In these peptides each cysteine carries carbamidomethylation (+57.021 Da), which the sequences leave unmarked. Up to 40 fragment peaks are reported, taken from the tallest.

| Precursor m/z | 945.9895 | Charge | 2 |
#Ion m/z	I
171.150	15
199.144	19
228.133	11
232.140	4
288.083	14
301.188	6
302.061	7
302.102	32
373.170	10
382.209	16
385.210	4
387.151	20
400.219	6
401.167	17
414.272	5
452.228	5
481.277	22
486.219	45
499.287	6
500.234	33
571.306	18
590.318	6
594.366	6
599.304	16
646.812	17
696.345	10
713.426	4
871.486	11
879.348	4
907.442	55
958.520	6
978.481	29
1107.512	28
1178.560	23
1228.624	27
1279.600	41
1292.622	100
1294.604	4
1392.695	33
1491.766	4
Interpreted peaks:
| m/z | ion |
|---|---|
| 228.133 | b3 |
| 232.140 | y2 |
| 373.170 | internal-TAEA |
| 382.209 | b5-H2O |
| 400.219 | b5 |
| 452.228 | y4 |
| 481.277 | b6-H2O |
| 499.287 | b6 |
| 594.366 | b7-H2O |
| 599.304 | y5 |
| 696.345 | y6 |
| 713.426 | b8 |
| 907.442 | y8 |
| 978.481 | y9 |
| 1107.512 | y10 |
| 1178.560 | y11 |
| 1279.600 | y12 |
| 1392.695 | y13 |
| 1491.766 | y14 |
Putative peptide: GAVATVLTAEAPNPFGYGR 0.99
Modified residues: none | Elemental formula: C85H131N23O26 | Error: +0.5 ppm | Cleavages seen: 12 of 18 | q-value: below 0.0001 | Protein: Bifunctional protein GlmU (glmU, A0A3S6QMT3) | Protein's organism: Liquorilactobacillus hordei | Measured neutral mass: 1889.964 Da | Residues whose order the peaks leave open: G1-V3, A4-T5, P12-N13, G16-Y17, G18-R19
Looks chimeric with: VVDGDIPDGYM(+15.99)ALDIGPK/2 at m/z 945.96, with b2 199.144, y3 301.188, y4 414.272, b5 486.219, y12 1292.622

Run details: Recorded for this sample: organism: Liquorilactobacillus hordei; strain: TMW 1.1822; material: whole culture cells; treatment: none (single culture); time: 10 hour; medium: water kefir medium. The proteins were cleaved with trypsin. Which instrument and fragmentation? Q Exactive HF and HCD.